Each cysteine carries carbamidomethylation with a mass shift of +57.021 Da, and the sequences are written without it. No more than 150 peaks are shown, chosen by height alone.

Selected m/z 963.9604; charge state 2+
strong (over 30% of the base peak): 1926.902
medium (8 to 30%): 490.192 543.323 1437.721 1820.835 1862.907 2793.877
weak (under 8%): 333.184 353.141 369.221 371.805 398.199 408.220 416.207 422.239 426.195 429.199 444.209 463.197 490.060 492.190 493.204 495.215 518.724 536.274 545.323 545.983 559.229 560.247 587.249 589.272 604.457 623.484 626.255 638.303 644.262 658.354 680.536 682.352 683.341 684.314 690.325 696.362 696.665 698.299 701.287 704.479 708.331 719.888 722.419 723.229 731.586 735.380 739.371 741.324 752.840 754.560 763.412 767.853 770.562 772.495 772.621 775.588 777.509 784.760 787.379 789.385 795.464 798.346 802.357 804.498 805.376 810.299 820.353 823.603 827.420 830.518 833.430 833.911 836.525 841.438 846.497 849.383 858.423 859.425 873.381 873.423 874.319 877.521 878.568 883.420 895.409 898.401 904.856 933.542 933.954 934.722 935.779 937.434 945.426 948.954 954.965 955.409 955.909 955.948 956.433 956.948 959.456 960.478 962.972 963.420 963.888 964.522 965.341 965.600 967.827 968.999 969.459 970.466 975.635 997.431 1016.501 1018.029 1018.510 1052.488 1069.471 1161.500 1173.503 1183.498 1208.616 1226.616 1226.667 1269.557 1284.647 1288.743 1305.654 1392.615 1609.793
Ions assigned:
333.184  y3
422.239  int PGGPL
426.195  b5-CH4SO
490.192  b5
543.323  y5
587.249  b6
626.255  b7-H2O
644.262  b7
658.354  y6
701.287  b8
787.379  y7
798.346  b9
805.376  y17^2
833.911  y18^2
858.423  y8
954.965  parent-H2O^2
959.456  y9
1016.501  y10
1069.471  b12
1208.616  y12-H2O
1226.616  y12
1269.557  b14
1437.721  y15
1609.793  y17
1926.902  parent
Ranked matches:
  M[Oxidation]LGGDPGGPLGTAEDPLASR	near certain
Mods: oxidation on M1; Elemental formula: C80H131N23O30S; Precursor mass error: -4.7 ppm; Explained intensity: 46%; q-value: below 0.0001; Protein: Kinesin family member 13B (KIF13B, A0A3Q1NM85); Location: 1835-1854; Organism: Bos taurus; Measured neutral mass: 1925.906 Da; Stretches of unproven order: M1-L2, G4-D5, P16-L17, A18-R20

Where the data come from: The sample was obtained from Bos taurus. The study follows proteome changes across preimplantation development of bovine embryos produced in vivo in superovulated, inseminated donor cows. Pools of embryos at successive stages (8-12 cell, morula, compact morula, blastocyst in these runs) were compared by label-free spectral counting, with pairwise comparisons between consecutive stages. The proteins had been digested by trypsin. Instrument used: timsTOF Pro.